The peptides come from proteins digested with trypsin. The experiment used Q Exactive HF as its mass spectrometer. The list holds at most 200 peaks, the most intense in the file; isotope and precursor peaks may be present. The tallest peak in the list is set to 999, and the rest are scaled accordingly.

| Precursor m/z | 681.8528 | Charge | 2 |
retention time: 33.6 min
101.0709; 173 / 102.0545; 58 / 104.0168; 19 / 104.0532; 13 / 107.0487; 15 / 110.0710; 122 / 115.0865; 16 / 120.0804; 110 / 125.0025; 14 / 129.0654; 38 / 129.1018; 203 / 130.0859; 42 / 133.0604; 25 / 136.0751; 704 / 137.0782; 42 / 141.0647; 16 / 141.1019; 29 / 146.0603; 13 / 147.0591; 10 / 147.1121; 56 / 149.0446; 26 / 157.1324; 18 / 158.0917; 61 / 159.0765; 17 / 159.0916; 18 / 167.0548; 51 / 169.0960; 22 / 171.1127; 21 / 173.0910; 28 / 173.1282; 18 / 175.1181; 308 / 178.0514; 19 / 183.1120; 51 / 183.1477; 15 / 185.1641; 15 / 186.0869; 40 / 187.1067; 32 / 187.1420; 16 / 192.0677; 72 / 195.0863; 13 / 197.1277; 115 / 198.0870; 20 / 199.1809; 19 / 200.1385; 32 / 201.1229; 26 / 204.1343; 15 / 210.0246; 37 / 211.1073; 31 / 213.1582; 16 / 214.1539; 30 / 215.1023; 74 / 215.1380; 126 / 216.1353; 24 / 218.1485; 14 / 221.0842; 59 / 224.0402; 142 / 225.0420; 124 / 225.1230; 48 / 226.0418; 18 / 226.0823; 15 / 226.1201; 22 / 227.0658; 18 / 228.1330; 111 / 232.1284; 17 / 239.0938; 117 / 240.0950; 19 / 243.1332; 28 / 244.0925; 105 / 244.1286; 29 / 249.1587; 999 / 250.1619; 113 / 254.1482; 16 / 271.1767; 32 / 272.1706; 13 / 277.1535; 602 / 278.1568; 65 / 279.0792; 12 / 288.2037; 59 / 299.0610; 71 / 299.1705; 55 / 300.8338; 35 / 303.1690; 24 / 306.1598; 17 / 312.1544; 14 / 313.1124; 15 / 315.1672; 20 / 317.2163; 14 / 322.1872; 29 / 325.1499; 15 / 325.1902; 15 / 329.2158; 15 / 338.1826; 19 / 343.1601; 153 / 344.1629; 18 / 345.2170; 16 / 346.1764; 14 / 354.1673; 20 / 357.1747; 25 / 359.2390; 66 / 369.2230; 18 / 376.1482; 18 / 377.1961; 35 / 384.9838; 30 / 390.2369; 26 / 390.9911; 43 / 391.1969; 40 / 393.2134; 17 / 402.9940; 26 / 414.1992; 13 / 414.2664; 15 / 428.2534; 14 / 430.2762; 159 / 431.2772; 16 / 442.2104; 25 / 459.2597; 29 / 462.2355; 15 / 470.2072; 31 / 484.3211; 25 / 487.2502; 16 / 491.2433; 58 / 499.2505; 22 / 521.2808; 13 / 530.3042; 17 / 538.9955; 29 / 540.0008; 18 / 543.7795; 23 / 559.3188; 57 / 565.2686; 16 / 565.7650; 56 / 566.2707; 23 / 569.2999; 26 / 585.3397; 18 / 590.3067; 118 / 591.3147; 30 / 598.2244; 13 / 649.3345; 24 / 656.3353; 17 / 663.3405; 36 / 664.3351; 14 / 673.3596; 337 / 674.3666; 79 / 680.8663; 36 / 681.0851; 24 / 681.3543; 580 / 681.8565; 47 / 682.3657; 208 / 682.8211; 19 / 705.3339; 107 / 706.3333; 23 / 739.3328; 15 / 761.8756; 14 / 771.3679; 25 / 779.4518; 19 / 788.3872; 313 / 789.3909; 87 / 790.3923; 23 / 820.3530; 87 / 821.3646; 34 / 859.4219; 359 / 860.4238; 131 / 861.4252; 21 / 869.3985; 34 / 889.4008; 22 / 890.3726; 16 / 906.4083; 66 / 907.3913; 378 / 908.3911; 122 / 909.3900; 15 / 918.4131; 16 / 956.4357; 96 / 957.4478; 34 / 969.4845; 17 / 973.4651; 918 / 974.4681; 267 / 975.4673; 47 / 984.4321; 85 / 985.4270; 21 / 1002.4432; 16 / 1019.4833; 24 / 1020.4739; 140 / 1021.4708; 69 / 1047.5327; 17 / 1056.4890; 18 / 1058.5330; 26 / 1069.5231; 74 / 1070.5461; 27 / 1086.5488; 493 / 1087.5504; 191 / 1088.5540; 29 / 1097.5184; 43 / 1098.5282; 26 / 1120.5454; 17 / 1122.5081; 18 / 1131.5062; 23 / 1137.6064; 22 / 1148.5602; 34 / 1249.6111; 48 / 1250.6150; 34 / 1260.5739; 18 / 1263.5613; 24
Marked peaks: 102.0545 = Imm-E | 136.0751 = Imm-Y | 137.0782 = Imm-Y M+1 | 158.0917 = y1-NH3 | 175.1181 = y1 | 186.0869 = int NA | 200.1385 = int IN-CO | 226.0823 = int NE-H2O | 228.1330 = int IN | 244.0925 = int NE | 249.1587 = a2 | 250.1619 = a2 M+1 | 271.1767 = y2-NH3 | 277.1535 = b2 | 278.1568 = b2 M+1 | 288.2037 = y2 | 299.1705 = int INA | 359.2390 = y3 | 390.2369 = b3 | 391.1969 = int YIN | 414.1992 = int INAD | 430.2762 = y4 | 431.2772 = y4 M+1 | 462.2355 = int YINA | 487.2502 = b4-NH3 | 543.7795 = y10++ | 559.3188 = y5 | 656.3353 = y6-NH3 | 673.3596 = y6 | 674.3666 = y6 M+1 | 788.3872 = y7 | 789.3909 = y7 M+1 | 790.3923 = y7 M+2 | 859.4219 = y8 | 860.4238 = y8 M+1 | 861.4252 = y8 M+2 | 956.4357 = y9-NH3 | 973.4651 = y9 | 974.4681 = y9 M+1 | 975.4673 = y9 M+2 | 1069.5231 = y10-NH3 | 1086.5488 = y10 | 1087.5504 = y10 M+1 | 1088.5540 = y10 M+2 | 1249.6111 = y11 | 1250.6150 = y11 M+1
Best candidate: LYINADNEAAIR
Confidence in the match: 0.99
Alternatives: n/a
PTMs: none
Molecular formula: C59H95N17O20
Explained intensity: 53%
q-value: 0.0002
Neutral mass: 1361.691 Da